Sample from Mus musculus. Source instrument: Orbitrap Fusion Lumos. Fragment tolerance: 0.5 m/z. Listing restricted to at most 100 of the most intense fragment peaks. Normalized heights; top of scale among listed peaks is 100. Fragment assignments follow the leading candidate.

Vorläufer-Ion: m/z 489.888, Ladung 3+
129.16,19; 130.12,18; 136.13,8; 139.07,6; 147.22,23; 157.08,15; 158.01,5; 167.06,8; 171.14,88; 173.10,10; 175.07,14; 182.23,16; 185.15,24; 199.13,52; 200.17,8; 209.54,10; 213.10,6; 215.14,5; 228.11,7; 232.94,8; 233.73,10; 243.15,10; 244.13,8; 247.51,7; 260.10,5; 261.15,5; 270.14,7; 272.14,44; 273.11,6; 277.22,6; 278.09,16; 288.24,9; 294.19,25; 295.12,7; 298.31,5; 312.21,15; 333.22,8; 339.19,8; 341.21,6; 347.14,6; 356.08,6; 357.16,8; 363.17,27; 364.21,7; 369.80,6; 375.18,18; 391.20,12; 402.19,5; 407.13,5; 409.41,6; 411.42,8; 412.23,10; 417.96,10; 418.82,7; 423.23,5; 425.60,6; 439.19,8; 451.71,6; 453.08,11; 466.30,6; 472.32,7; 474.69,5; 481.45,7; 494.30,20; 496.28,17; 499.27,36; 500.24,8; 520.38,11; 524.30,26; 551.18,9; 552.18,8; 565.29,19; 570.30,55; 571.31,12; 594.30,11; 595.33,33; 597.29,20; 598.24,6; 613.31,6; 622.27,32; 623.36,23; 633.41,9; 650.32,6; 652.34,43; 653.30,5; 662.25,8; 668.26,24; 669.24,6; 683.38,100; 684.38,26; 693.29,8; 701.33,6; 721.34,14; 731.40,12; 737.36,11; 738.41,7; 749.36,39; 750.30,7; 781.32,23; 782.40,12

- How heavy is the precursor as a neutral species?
  1466.642 Da = 3 × (m/z − 1.00728).

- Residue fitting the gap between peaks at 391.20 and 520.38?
  With a residue mass of 129.04, glutamate (E) matches the gap of 129.18.

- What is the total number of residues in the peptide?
  Its length is 11 residues.

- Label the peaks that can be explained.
    147.22 y1 +K
  278.09 y2 +M
  391.20 y3 +L
  520.38 y4 +E
  633.41 y5 +L
  294.19 b2 +RH
  721.34 b5 +S[Phospho]ME
  363.17 b3-H3PO4
  182.23 b3-H3PO4++
  494.30 b4-H3PO4
  312.21 b5-H3PO4++
  737.36 b6-H3PO4
  652.34 b10-H2O++
  129.16 a1 or y1-H2O
  364.21 b3-H3PO4 13C

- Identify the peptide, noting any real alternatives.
  RHS[Phospho]MENLELMK (high)

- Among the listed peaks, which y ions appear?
  y1, y2, y3, y4 and y5.